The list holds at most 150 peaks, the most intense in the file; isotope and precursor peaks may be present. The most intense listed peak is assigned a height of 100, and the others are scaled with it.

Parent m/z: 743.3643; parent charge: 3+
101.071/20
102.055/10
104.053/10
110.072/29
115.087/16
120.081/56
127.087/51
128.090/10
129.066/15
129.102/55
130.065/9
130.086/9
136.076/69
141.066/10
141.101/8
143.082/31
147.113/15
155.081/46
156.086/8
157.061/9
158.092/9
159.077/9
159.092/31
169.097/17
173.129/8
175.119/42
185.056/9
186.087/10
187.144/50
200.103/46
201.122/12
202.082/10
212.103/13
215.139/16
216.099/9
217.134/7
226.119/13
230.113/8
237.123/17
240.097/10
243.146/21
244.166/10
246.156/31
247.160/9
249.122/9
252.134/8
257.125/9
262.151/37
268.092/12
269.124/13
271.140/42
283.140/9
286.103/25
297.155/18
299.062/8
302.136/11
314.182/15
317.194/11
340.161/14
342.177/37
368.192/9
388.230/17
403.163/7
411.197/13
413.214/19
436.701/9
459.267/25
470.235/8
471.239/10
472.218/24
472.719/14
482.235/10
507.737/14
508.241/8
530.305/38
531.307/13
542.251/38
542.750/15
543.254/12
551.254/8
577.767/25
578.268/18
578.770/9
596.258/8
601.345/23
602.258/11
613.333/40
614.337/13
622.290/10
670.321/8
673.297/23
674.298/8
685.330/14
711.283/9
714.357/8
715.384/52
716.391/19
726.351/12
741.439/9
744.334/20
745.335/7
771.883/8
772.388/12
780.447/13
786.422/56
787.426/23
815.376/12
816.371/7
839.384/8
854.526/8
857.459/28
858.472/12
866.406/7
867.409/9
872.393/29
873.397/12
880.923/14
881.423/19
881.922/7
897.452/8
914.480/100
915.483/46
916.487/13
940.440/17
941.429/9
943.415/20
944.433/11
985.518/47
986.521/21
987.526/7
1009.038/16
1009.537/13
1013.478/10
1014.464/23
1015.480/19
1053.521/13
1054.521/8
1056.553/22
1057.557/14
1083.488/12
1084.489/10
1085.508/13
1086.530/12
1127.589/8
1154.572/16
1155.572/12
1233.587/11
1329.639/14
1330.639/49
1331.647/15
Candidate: AAGAAAEMAAGAASAAAGAANAAAAAAR [99%]
Chemical formula: C89H150N32O33S; Monoisotopic mass: 2227.0764 Da; Matched intensity: 42%; Bond coverage: 24 of 27; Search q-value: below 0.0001; Precursor neutral mass: 2227.071 Da
Assigned peaks: 102.055: immonium E; 104.053: immonium M; 115.087: a2; 143.082: b2; 158.092: y1-17; 175.119: y1; 200.103: b3; 212.103: internal AAS-18; 230.113: internal AAS; 243.146: a4; 246.156: y2; 247.160: y2+i; 257.125: internal AAN; 271.140: b4; 314.182: a5; 317.194: y3; 342.177: b5; 388.230: y4; 403.163: internal AAEM; 413.214: b6; 459.267: y5; 530.305: y6; 531.307: y6+i; 542.251: b7; 543.254: b7+i; 601.345: y7; 673.297: b8; 674.298: b8+i; 715.384: y8; 716.391: y8+i; 786.422: y9; 787.426: y9+i; 815.376: b10; 857.459: y10; 872.393: b11; 873.397: b11+i; 897.452: y11-17; 914.480: y11; 915.483: y11+i; 916.487: y11+2i; 985.518: y12; 986.521: y12+i; 987.526: y12+2i; 1014.464: b13; 1056.553: y13; 1057.557: y13+i; 1083.488: b14-18; 1084.489: b14-18+i; 1127.589: y14

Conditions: Sample organism: Drosophila melanogaster. Protein digestion was performed with trypsin. Mass spectrometer Q Exactive, fragmentation HCD.